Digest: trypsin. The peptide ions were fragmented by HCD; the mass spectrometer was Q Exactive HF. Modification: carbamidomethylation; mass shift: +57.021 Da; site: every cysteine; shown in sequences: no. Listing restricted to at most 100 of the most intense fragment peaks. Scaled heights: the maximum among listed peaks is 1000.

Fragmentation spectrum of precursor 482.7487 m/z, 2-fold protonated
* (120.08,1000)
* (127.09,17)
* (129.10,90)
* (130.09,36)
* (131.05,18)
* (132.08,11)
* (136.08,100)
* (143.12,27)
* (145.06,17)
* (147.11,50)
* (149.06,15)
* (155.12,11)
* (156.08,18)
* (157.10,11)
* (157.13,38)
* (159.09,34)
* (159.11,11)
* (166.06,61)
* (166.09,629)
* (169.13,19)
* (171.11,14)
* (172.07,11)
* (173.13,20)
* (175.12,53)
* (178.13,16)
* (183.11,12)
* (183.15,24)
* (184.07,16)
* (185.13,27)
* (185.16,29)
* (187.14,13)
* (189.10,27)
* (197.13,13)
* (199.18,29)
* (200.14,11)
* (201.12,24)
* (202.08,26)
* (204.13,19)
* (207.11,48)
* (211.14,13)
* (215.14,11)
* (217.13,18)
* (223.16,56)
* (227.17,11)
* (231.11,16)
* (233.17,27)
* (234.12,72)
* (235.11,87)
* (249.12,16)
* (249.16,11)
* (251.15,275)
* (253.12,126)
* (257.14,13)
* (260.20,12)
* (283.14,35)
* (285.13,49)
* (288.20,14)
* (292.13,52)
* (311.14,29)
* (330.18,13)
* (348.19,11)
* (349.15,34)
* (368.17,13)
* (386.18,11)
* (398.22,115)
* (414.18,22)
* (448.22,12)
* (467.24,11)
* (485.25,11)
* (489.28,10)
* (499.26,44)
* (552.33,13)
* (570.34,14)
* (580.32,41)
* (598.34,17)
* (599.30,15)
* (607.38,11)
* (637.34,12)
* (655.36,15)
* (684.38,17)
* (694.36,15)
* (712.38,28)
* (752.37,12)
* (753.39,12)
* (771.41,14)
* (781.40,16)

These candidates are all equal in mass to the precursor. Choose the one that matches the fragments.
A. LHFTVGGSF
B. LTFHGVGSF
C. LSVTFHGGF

Chosen: A (LHFTVGGSF).

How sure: 0.99
Labelled peaks: F immonium (120.08), y_1 (166.09), b_2 (251.15), y_2 (253.12), b_3 (398.22), internal VG-CO (129.10), y_2-H2O (235.11), a_2 (223.16), y_3-H2O (292.13), internal HF (285.13), b_4 (499.26), b_5-H2O (580.32), y_4-H2O (349.15), b_7 (712.38), internal GGS (202.08), internal TV (201.12), internal TV-CO (173.13), b_5 (598.34), internal GS (145.06), internal FT (249.12), internal GGS-H2O (184.07), b_8-H2O (781.40), internal FT-H2O (231.11), b_7-H2O (694.36), b_6 (655.36), internal HFT-H2O (368.17), internal HF-CO (257.14), internal FTV-H2O (330.18), b_6-H2O (637.34), internal TV-H2O (183.11), y_5-H2O (448.22), internal HFTV (485.25), internal VG (157.10), internal FTV (348.19), internal HFT (386.18)